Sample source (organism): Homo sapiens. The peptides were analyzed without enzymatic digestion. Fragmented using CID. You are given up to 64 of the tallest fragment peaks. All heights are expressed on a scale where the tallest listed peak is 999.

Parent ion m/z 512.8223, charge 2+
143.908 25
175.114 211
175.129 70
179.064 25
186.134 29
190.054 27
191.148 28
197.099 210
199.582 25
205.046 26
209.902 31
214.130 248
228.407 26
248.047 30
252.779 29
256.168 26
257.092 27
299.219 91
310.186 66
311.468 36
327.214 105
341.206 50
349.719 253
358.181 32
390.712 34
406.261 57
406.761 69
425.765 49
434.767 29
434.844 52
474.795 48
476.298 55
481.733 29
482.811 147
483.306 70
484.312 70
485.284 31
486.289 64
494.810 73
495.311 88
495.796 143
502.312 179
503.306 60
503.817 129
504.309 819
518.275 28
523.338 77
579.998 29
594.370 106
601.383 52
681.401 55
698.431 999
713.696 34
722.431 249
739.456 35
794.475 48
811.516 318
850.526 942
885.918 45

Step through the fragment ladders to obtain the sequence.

The precursor, m/z 512.8223 with charge state 2+, has neutral mass 1023.630 Da.

y ladder (C-terminus first), start = water + proton (19.018):
y? 502.312: +483.294 = a gap (residues unknown)
y? 601.383: +99.071 = V
y? 698.431: +97.048 = P
y? 811.516: +113.085 = L/I
Gap between the last y ion and the whole peptide (MH+): 213.12 = possibly G + R, or N + V

The b ions, taken from the N-terminus, build up from a proton (1.007):
b2 214.130: +213.123 = possibly G + R, or N + V
b3 327.214: +113.084 = L/I
b5 523.338: +196.124 = possibly P + V
b6 594.370: +71.032 = A
b7 722.431: +128.061 = Q
b8 850.526: +128.095 = K
Gap from the last b ion to MH+ - H2O: 156.10 = R

Result: [gap 213.123]LPVAQKR, incomplete where a mass is shown. I and L are not distinguished.

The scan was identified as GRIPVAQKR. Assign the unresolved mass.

213.123: GR, 213.123 by calculation
The whole peptide comes to 1023.630 Da, against 1023.630 measured.

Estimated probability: 99%
Fragment annotation: 186.13 = a2; 214.13 = b2; 299.22 = a3; 310.19 = b3-NH3; 327.21 = b3; 341.21 = y6-NH3 2+; 349.72 = y6 2+; 406.26 = y7 2+; 425.77 = b8 2+; 484.31 = y8 2+; 485.28 = y4-NH3; 502.31 = y4; 503.82 = precursor-H2O 2+; 504.31 = precursor-NH3 2+; 523.34 = b5; 594.37 = b6; 601.38 = y5; 681.40 = y6-NH3; 698.43 = y6; 722.43 = b7; 811.52 = y7; 850.53 = b8